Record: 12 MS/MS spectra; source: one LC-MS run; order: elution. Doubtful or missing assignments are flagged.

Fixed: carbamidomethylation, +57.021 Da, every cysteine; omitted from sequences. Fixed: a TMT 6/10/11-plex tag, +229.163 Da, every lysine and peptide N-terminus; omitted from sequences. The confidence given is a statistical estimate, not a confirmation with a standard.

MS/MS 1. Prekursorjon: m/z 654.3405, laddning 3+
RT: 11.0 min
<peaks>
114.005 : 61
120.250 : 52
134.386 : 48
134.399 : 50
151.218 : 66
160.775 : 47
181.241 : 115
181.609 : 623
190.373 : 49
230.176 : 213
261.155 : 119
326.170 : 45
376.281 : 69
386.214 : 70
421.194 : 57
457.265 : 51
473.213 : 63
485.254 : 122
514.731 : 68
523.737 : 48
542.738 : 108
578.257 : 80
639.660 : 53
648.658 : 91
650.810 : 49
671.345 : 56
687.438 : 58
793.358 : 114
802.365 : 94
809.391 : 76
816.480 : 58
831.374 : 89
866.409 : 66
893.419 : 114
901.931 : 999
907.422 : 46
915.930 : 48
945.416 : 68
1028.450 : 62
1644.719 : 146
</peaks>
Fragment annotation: none made
Peptide: unknown

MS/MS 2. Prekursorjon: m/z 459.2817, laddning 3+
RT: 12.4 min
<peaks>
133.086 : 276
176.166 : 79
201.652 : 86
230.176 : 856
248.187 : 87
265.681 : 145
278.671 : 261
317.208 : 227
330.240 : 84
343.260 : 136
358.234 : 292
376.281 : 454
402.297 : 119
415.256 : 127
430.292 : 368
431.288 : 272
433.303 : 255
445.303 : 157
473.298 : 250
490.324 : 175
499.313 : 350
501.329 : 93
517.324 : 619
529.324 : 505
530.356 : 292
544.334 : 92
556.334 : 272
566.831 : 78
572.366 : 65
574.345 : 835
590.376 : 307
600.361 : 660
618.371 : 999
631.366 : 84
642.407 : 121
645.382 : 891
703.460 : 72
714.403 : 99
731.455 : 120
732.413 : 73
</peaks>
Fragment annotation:
376.281 → y1
445.303 → y2
574.345 → y3
645.382 → y4
317.208 → b1
430.292 → b2
517.324 → b3
618.371 → b4
731.455 → b5
556.334 → y3-H2O
278.671 → y3-H2O++
499.313 → b3-H2O
600.361 → b4-H2O
402.297 → a2
590.376 → a4
703.460 → a5
Peptide: SISTIAES(-18.01)K [fair, 80%]; alternatively SISTIAE(-18.01)SK [speculative, 5%]
The site of the modification is ambiguous.

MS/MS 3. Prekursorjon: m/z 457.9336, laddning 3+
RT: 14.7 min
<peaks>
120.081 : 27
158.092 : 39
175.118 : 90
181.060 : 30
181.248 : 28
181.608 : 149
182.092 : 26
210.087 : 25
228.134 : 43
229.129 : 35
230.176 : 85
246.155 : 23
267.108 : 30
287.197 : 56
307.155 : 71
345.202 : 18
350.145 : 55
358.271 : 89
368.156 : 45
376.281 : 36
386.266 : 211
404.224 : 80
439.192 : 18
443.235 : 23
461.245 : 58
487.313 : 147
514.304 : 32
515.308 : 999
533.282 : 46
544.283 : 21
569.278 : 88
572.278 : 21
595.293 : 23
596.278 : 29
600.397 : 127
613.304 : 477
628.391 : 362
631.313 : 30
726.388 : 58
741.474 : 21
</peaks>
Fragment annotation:
175.118 → y1
246.155 → y2
404.224 → y4
461.245 → y5
544.283 → y6
631.313 → y7
515.308 → b3
628.391 → b4
741.474 → b5
158.092 → y1-NH3
229.129 → y2-NH3
443.235 → y5-H2O
613.304 → y7-H2O
307.155 → y7-H2O++
726.388 → y8-H2O
Peptide: GVELLST(-18.01)GGTAR [fair, 75%]; alternatively GVELLS(-18.01)TGGTAR [speculative, 15%]
The site of the modification is ambiguous.

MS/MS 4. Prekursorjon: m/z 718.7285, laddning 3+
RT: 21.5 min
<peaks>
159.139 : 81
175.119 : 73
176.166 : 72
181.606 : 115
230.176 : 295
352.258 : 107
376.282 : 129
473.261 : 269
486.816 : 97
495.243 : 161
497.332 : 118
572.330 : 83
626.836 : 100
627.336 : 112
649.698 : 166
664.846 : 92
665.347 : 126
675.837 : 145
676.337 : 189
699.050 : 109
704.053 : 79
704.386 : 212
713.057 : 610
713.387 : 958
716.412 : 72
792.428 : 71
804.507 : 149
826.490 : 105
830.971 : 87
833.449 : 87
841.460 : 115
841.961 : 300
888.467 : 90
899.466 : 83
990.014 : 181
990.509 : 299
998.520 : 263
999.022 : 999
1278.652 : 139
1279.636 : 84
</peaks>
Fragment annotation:
376.282 → y1
826.490 → y5
998.520 → y7
841.460 → y13++
473.261 → b2
572.330 → b3
664.846 → b10++
713.057 → p-NH3+++
665.347 → b10++ iso1
713.387 → p-NH3+++ iso1
Peptide: QDVPSFRPGDTVEVK and a sodium ion in place of a proton (+21.982 Da), position not fixed by the fragments [tentative, 40%]

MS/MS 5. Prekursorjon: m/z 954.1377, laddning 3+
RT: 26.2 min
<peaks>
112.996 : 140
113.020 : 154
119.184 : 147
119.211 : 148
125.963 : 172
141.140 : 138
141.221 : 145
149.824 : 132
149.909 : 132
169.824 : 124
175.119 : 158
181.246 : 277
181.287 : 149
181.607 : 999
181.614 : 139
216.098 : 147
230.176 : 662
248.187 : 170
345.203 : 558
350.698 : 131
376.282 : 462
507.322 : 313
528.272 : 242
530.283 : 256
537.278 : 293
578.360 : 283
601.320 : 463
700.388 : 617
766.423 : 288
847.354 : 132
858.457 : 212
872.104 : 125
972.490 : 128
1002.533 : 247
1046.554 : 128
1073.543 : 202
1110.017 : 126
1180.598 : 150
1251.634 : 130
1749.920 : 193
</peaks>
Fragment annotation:
376.282 → y1
507.322 → y2
578.360 → y3
766.423 → y5
345.203 → b1
530.283 → b3
601.320 → b4
700.388 → b5
858.457 → b7
972.490 → b8
1073.543 → b9
Peptide: N(+0.98)GQAVGTNTIGSSEACM(+15.99)LGGMAMK [good, 85%]

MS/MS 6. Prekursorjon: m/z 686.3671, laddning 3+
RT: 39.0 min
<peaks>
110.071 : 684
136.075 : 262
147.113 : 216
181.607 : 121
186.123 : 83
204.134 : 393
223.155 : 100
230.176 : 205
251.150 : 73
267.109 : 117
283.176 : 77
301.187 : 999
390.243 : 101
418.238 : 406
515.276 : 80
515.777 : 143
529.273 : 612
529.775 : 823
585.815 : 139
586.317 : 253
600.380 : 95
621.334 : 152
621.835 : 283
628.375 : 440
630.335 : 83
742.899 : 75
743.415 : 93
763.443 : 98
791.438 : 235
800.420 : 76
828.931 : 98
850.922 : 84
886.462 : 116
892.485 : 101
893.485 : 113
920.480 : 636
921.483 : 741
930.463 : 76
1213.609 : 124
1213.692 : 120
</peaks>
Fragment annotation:
930.463 → y9
515.276 → y10++
630.335 → b4
743.415 → b5
529.273 → b3-H2O
Peptide: DTTT(-18.01)IIDGVGEEAAIQGR [speculative, 10%]; alternatively DTTTIID(-18.01)GVGEEAAIQGR [speculative, 5%]; alternatively DT(-18.01)TTIIDGVGEEAAIQGR [speculative, 5%]; alternatively DTT(-18.01)TIIDGVGEEAAIQGR [speculative, 5%]
The site of the modification is ambiguous.

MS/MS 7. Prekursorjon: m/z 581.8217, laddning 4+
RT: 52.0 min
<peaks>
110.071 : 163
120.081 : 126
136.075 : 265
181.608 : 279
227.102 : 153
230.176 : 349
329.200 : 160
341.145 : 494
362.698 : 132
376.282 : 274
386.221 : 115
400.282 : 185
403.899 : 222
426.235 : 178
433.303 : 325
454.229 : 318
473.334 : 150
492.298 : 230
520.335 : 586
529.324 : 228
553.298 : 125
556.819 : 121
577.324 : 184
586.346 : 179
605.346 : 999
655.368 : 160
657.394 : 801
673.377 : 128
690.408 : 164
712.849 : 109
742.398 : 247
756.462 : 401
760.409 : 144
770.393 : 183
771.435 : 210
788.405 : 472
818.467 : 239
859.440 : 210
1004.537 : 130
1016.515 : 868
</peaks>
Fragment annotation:
376.282 → y1
433.303 → y2
520.335 → y3
657.394 → y4
329.200 → y4++
756.462 → y5
492.298 → y7++
556.819 → y8++
605.346 → y9++
403.899 → y9+++
400.282 → b2
529.324 → b3
586.346 → b4
673.377 → b5
788.405 → b6
1016.515 → b8
655.368 → b5-H2O
770.393 → b6-H2O
760.409 → a6
577.324 → p-H2O++++
227.102 → int PE
110.071 → H immonium
Peptide: GIEGSS(+27.99)LDVPENIVHSGK [good, 85%]

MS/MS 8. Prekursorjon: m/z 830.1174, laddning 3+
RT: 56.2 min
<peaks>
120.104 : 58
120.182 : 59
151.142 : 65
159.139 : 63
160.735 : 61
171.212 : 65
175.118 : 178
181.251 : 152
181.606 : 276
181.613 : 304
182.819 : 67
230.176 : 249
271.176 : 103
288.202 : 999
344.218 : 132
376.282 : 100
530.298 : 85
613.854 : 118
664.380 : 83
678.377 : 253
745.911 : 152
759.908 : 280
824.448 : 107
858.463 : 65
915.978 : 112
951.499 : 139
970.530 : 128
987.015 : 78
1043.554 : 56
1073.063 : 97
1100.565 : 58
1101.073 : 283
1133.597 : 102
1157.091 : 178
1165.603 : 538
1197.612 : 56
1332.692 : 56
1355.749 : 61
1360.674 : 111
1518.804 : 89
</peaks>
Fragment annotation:
175.118 → y1
288.202 → y2
970.530 → y9
1133.597 → y10
1073.063 → y16++
344.218 → b1
530.298 → b2
613.854 → b6++
1355.749 → b7
678.377 → b7++
1518.804 → b8
759.908 → b8++
915.978 → b11++
951.499 → b12++
987.015 → b13++
1043.554 → b14++
1101.073 → b15++
271.176 → y2-NH3
824.448 → p-NH3+++
Peptide: NWID(-18.01)KEEYPQSAAIDLR [tentative, 50%]; alternatively NWIDKE(-18.01)EYPQSAAIDLR [speculative, 35%]
The site of the modification is ambiguous.

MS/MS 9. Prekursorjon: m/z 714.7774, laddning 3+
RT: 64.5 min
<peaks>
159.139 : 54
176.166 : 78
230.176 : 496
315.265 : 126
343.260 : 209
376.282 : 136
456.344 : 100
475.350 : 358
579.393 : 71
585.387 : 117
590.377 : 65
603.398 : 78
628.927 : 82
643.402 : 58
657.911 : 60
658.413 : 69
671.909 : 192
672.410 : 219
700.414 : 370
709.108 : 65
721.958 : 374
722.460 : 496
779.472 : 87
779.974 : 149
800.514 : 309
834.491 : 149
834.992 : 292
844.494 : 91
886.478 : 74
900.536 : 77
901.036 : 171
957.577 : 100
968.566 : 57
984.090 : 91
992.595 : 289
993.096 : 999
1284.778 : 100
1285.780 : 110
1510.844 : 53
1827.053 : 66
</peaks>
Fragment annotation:
376.282 → y1
475.350 → y2
590.377 → y3
800.514 → y5
579.393 → y6++
628.927 → y7++
721.958 → y9++
779.472 → y10++
900.536 → y12++
343.260 → b1
456.344 → b2
585.387 → b3
700.414 → b4
886.478 → b6
671.909 → b8++
834.491 → b11++
834.992 → y11-H2O++
315.265 → a1
709.108 → p-NH3+++
643.402 → int GEVK
672.410 → b8++ iso1
722.460 → y9++ iso1
779.974 → y10++ iso1
Peptide: ILEN(+0.98)GEVKPLDVK [firm, 99%]

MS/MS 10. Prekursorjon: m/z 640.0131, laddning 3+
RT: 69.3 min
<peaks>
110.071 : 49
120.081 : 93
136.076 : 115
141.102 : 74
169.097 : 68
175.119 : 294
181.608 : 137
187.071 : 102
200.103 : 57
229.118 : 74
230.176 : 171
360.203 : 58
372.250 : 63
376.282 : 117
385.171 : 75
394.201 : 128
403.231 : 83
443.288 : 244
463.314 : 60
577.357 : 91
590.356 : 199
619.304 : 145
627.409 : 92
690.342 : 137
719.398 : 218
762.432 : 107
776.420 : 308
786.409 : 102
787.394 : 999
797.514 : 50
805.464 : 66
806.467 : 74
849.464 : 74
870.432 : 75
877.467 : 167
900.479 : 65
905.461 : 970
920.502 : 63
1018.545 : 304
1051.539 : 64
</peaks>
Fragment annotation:
175.119 → y1
403.231 → y3
619.304 → y5
690.342 → y6
787.394 → y7
394.201 → y7++
900.479 → y8
372.250 → b2
443.288 → b3
590.356 → b4
719.398 → b5
776.420 → b6
905.461 → b7
1018.545 → b8
877.467 → a7
141.102 → int PA-CO
169.097 → int PA
187.071 → int EG
229.118 → int ID
385.171 → int PASQ(+0.98)
120.081 → F immonium
Peptide: AAAFEGELIPASQ(+0.98)IDR [firm, 98%]

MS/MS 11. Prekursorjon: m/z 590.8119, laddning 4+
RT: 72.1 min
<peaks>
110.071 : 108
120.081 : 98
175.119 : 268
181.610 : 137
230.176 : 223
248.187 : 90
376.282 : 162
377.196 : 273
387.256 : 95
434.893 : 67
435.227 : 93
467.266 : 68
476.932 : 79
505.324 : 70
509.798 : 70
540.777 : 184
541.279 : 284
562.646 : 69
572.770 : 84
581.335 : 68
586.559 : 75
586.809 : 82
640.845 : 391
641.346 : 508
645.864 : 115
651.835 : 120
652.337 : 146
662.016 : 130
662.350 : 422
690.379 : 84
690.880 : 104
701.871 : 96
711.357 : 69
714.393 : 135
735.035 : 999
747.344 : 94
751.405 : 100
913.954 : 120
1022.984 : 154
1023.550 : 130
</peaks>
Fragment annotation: none made
Peptide: unidentified

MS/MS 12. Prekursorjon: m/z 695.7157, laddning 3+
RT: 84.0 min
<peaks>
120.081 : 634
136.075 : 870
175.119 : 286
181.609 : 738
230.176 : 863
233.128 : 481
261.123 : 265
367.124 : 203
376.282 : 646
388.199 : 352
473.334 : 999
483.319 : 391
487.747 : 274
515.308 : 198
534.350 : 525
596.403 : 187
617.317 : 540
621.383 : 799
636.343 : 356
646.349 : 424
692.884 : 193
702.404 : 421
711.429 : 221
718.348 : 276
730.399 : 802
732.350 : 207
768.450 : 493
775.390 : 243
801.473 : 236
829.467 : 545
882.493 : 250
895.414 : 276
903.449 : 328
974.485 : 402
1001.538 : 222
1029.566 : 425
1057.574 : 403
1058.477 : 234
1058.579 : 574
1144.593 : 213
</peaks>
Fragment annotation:
376.282 → y1
534.350 → y3
621.383 → y4
768.450 → y5
617.317 → b4
730.399 → b5
829.467 → b6
1057.574 → b8
702.404 → a5
801.473 → a6
120.081 → F immonium
136.075 → Y immonium
Peptide: S(+27.99)NTGLVIDPYFSGTK [tentative, 45%]; alternatively SNT(+27.99)GLVIDPYFSGTK [tentative, 40%]
The site of the modification is ambiguous.

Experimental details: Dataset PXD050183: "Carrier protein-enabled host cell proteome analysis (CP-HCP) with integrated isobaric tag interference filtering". Organism(s): Escherichia coli. The proteins had been digested by trypsin. These are HCD spectra acquired on Orbitrap Fusion.